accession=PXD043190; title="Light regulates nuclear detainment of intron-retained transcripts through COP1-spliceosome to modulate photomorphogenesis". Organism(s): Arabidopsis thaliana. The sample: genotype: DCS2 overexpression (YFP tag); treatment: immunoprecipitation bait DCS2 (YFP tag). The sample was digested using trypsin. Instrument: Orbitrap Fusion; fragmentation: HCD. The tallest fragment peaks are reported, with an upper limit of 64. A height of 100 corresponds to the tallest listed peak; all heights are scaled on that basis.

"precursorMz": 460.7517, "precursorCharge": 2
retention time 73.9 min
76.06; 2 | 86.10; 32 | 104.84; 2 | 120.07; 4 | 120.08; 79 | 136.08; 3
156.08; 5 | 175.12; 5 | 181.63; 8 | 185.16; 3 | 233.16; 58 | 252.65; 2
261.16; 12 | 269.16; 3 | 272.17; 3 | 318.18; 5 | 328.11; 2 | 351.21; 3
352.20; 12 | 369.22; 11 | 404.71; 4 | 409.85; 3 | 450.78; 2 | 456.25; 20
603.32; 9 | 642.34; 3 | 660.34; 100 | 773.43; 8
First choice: FLGFSPPR, 99%
Formula: C45H65N11O10
Calculated monoisotopic mass: 919.4916 Da
Bonds covered: 7 of 7
Observed mass: 919.489 Da
Residues whose order the peaks leave open: none
Fragment assignments: 175.12 = y(1), 272.17 = y(2), 369.22 = y(3), 456.25 = y(4), 603.32 = y(5), 660.34 = y(6), 773.43 = y(7), 261.16 = b(2), 318.18 = b(3), 351.21 = y(3)-H2O, 352.20 = y(3)-NH3, 642.34 = y(6)-H2O, 233.16 = a(2), 86.10 = imm(L/I), 120.08 = imm(F)